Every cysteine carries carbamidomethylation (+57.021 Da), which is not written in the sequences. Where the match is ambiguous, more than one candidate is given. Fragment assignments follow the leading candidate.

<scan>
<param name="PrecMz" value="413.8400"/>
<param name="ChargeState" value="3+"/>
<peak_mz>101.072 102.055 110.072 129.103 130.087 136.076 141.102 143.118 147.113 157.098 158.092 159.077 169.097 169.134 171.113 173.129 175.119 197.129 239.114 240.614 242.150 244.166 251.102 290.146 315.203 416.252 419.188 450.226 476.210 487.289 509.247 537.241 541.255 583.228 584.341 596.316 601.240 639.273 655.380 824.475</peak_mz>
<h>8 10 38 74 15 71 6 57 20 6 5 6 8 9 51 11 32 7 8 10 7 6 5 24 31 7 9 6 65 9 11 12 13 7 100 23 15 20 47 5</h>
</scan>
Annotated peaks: imm. Y (136.08), y4 (476.21), imm. H (110.07), y1 (175.12), y2 (290.15), y5 (639.27), b6 (601.24), b6-CH4SO (537.24), imm. E (102.06), y3 (419.19), b2 (239.11), b6-H2O (583.23), y1-NH3 (158.09)
Candidate: THTM[Oxidation]GGYGEDR (prob. 0.99)
Modified residues: oxidation on M4; Elemental formula: C49H74N16O20S; Theoretical neutral mass: 1238.4986 Da; Precursor error: -0.3 ppm; Bond coverage: 6 of 10; Source protein: Kinesin-like protein (Tb10.61.1750, Q388B7); Taxon: Trypanosoma brucei; Measured neutral mass: 1238.498 Da; Order not shown by the fragments: T1-H2, T3-G6

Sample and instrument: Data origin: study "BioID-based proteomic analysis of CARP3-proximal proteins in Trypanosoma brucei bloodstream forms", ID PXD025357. In terms of species, the sample is from Trypanosoma brucei. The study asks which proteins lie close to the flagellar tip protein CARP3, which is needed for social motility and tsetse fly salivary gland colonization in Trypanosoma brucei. Sample details: material: cells; time: bloodstream form. Proteins were subjected to digestion with trypsin. The mass spectrometer was Q Exactive. These are deconvoluted peaks, so an ion of higher charge, the precursor included, can appear at its 1+ m/z.